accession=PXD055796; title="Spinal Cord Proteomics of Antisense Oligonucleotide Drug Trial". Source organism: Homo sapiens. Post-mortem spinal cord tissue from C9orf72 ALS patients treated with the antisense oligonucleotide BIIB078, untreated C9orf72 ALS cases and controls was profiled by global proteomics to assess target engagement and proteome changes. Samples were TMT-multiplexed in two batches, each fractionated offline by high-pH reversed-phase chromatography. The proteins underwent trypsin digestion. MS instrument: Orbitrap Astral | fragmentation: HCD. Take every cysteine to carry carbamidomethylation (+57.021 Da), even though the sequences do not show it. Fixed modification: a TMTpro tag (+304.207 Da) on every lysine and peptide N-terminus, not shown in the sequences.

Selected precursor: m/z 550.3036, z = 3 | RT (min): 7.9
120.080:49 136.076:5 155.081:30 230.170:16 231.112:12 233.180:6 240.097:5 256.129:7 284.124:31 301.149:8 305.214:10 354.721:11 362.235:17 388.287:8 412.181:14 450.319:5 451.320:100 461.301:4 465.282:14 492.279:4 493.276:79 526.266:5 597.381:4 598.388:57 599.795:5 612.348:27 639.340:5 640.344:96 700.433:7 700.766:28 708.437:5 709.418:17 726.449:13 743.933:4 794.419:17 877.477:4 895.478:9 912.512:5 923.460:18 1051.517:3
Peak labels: {"451.320": "y1", "640.344": "b3", "493.276": "b2", "598.388": "y2", "120.080": "immonium F", "284.124": "PGE internal", "155.081": "PG internal", "612.348": "a3", "923.460": "b6", "362.235": "b1", "794.419": "b5", "709.418": "y3-NH3", "412.181": "PGEQ internal", "465.282": "a2", "726.449": "y3", "305.214": "whole tag", "895.478": "y5-NH3", "912.512": "y5", "708.437": "y3-H2O", "1051.517": "b7"}
Candidate: GMFPGEQFK 0.99
Modifications: only the fixed ones; Calculated mass: 1647.8940 Da; Observed mass: 1647.889 Da; Order not shown by the fragments: none